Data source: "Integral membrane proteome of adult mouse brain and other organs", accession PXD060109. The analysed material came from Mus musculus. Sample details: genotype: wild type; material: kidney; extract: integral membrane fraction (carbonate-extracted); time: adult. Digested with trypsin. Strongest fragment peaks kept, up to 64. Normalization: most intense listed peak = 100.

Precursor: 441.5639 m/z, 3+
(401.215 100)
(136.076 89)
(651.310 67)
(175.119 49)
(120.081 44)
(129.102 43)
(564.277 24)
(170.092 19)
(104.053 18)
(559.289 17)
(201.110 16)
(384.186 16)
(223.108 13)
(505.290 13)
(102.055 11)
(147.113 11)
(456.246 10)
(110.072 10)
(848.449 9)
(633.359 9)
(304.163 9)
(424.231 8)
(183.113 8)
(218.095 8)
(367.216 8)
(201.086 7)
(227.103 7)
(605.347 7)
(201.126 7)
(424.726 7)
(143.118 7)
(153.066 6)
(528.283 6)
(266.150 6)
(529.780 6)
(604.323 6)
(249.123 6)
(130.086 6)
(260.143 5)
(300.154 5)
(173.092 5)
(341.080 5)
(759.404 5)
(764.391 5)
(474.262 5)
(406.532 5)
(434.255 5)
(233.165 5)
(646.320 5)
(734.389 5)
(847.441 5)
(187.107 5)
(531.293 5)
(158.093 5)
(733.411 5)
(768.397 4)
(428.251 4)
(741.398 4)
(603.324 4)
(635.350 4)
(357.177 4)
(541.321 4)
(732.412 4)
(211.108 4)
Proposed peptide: MKAEVLSYPER (confidence 0.98)
Modified residues: none
Elemental formula: C58H95N15O18S
Protein match: Trehalase (Treh, Q9JLT2)
Protein positions: 139-149
Organism: Mus musculus
Residues whose order the peaks leave open: M1-K2, A3-V5
Assignments: 175.119 is y1; 304.163 is y2; 401.215 is y3; 201.110 is y3²⁺; 564.277 is y4; 651.310 is y5; 764.391 is y6; 260.143 is b2; 559.289 is b5; 759.404 is b7; 158.093 is y1-NH3; 384.186 is y3-NH3; 741.398 is b7-H2O; 531.293 is a5; 173.092 is internal-AE-CO; 201.086 is internal-AE; 227.103 is internal-PE; 300.154 is internal-AEV; 428.251 is internal-KAEV; 102.055 is immonium E; 104.053 is immonium M; 136.076 is immonium Y